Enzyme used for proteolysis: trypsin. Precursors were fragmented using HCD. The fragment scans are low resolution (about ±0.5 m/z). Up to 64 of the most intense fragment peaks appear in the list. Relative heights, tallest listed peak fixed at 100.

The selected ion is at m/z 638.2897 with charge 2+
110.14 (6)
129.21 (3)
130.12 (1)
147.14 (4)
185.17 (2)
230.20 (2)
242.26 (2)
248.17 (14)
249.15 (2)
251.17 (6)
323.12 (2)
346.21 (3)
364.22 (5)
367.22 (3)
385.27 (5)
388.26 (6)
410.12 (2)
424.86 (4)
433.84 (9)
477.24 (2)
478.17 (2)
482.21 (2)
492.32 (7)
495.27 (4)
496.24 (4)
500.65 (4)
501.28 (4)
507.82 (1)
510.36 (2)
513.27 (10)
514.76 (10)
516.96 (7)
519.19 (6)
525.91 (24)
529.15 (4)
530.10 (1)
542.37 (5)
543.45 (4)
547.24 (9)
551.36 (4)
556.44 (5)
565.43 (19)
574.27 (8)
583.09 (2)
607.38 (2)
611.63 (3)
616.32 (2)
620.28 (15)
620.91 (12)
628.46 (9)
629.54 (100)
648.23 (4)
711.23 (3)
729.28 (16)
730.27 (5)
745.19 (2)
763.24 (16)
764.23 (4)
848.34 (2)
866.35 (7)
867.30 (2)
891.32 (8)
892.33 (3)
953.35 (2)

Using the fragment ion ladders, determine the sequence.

The neutral mass is 1274.565 Da for the 2+ precursor at m/z 638.2897.

y series, read from the C-terminus, beginning at water plus a proton (19.018):
y1 147.14: +128.12 = K/Q
y2 248.17: +101.03 = T
y3 385.27: +137.10 = H
y4 513.27: +128.00 = K/Q
y5 628.46: +115.19 = D
y6 729.28: +100.82 = T
y7 866.35: +137.07 = H
Going from the last y ion to the whole peptide (MH+): 409.22 = an open gap

The b-ion series, read from the N-terminus, with a start of 1.007 (one proton):
b ion 323.12: +322.11 = an open gap
b ion 410.12: +87.00 = S
b ion 547.24: +137.12 = H
b ion 648.23: +100.99 = T
b ion 763.24: +115.01 = D
b ion 891.32: +128.08 = K/Q
Difference between MH+ less water and the last b ion: 366.24 = an open gap

These steps get as far as (322.11 Da)SHTD(K/Q)HT(K/Q), leaving the gaps open.

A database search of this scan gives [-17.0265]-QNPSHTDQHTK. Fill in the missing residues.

322.11 = [-17.0265]-QNP (calculated 322.128)
The whole peptide comes to 1274.564 Da, against 1274.565 measured.

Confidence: 0.99
Peak assignments:
- 147.14: y1 +K
- 248.17: y2 +T
- 385.27: y3 +H
- 513.27: y4 +Q
- 628.46: y5 +D
- 729.28: y6 +T
- 866.35: y7 +H
- 433.84: y7++
- 525.91: y9++ +PS
- 323.12: b3 +[-17.0265]-QNP
- 410.12: b4 +S
- 547.24: b5 +H
- 648.23: b6 +T
- 763.24: b7 +D
- 891.32: b8 +Q
- 514.76: b9++ +H
- 565.43: b10++ +T
- 230.20: y2-H2O
- 367.22: y3-H2O
- 495.27: y4-H2O
- 496.24: y4-NH3
- 529.15: b5-H2O
- 519.19: a5
- 620.28: a6
- 629.54: precursor-H2O++
- 110.14: immonium H
- 730.27: y6 iso1
- 764.23: b7 iso1
- 867.30: y7 iso1
- 892.33: b8 iso1